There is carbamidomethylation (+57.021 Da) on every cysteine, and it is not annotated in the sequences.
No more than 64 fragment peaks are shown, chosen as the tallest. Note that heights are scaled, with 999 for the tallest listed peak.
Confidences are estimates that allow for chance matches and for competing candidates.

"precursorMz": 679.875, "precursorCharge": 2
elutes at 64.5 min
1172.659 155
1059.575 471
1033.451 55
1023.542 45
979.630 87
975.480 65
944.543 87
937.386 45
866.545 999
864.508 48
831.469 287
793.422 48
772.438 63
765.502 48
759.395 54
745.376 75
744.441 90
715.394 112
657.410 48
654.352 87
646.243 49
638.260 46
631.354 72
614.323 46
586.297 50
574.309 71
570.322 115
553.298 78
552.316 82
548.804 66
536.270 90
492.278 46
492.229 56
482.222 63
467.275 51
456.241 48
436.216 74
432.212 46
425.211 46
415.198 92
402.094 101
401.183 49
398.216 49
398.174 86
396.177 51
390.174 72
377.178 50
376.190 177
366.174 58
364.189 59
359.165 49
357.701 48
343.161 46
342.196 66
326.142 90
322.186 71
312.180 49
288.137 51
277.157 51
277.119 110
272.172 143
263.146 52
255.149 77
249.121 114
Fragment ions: {"y6": 631.354, "y7 +I": 744.441, "y8 +S": 831.469, "y9 +L": 944.543, "y10 +D": 1059.575, "y11 +L": 1172.659, "b3 +WLD": 415.198, "y6-NH3": 614.323, "a2": 272.172}
Hits:
1) WLDLSINALTGR	0.99
PTMs: none
Elemental formula: C61H99N17O18
Calculated monoisotopic mass: 1357.7354 Da
Share of listed intensity explained: 24%
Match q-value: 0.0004
Neutral mass: 1357.735 Da
Order not shown by the fragments: N7-R12

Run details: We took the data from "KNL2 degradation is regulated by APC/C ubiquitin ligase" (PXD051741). The sample under study is from Arabidopsis thaliana. Sample details: extract: IgG bead affinity purification, in-gel tryptic digest. The proteins had been digested by trypsin. These spectra were measured on maXis.